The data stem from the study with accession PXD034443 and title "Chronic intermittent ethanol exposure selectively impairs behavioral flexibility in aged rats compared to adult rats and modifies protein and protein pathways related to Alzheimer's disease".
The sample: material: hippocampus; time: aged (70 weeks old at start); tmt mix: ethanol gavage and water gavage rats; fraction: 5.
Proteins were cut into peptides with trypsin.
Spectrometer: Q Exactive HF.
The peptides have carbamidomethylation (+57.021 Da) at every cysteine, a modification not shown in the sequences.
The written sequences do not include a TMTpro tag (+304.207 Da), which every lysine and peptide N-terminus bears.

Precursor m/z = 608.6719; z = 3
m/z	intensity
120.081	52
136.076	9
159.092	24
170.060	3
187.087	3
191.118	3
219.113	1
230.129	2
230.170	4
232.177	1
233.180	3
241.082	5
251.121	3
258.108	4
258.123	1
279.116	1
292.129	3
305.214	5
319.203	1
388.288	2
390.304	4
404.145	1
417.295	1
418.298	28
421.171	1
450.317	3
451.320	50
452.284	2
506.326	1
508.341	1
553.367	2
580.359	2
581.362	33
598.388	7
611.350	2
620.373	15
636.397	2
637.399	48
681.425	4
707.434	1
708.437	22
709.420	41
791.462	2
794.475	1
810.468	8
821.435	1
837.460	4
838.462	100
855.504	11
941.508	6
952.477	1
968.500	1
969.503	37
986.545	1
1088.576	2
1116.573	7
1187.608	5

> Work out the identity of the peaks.
451.320 is y1; 637.399 is y2; 319.203 is y2++; 708.437 is y3; 855.504 is y4; 986.545 is y5; 418.298 is b1; 581.362 is b2; 709.420 is b3; 838.462 is b4; 969.503 is b5; 1116.573 is b6; 1187.608 is b7; 620.373 is y2-NH3; 821.435 is b4-NH3; 952.477 is b5-NH3; 390.304 is a1; 553.367 is a2; 681.425 is a3; 810.468 is a4; 941.508 is a5; 1088.576 is a6; 191.118 is internal FA-CO; 219.113 is internal FA; 230.129 is internal AW-CO; 251.121 is internal MF-CO; 258.108 is internal QE; 258.123 is internal AW; 279.116 is internal MF; 292.129 is internal YQ; 421.171 is internal YQE; 120.081 is immonium F; 136.076 is immonium Y; 159.092 is immonium W; 305.214 is tag ion

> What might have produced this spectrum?
LYQEMFAWK, probability 99%

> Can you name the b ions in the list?
b1, b2, b3, b4, b5, b6 and b7.

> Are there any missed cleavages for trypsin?
No site was missed.

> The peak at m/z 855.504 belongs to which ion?
The signal at m/z 855.504 is annotated y4: the last 4 residues (FAWK), charge 1+.

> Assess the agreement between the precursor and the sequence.
The theoretical m/z is 608.6718, which gives an error of +0.1 ppm.